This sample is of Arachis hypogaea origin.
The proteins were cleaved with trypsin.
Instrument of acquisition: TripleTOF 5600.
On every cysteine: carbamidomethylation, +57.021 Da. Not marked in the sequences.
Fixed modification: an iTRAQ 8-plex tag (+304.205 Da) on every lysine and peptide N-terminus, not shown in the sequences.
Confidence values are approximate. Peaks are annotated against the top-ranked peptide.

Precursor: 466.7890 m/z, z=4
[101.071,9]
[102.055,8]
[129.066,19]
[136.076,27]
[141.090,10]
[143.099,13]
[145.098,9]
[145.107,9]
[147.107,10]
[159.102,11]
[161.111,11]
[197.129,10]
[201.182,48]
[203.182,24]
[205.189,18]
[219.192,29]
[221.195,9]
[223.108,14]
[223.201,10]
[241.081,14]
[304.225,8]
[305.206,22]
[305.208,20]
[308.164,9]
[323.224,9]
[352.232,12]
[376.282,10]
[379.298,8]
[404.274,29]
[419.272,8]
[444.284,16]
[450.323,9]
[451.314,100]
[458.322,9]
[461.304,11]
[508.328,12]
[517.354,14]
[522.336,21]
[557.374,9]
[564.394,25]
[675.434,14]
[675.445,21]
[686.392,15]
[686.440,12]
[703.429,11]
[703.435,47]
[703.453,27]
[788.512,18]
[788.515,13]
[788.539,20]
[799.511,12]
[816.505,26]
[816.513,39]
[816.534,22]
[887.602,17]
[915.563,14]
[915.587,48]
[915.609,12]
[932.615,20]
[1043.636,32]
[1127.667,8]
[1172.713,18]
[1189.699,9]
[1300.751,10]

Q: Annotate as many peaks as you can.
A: y1 +K 451.31, y2 +I 564.39, b1 +R 461.30, b3 +LE 703.44, b4 +L 816.53, b5 +V 915.59, b6 +Q 1043.64, b6^2 522.34, b7 +E 1172.71, b8 +Q 1300.75, y3-NH3 675.43, b2-NH3 557.37, b4-NH3 799.51, a3 675.45, imm(Q) 101.07, imm(E) 102.06, whole tag 305.21

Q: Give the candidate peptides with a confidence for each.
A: RLELVQEQIK, probability 99%

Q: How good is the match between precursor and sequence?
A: m/z calculated: 466.7924. Resulting error: -7.2 ppm.

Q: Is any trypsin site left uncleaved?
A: Missed cleavages: 1; C-terminal to R1.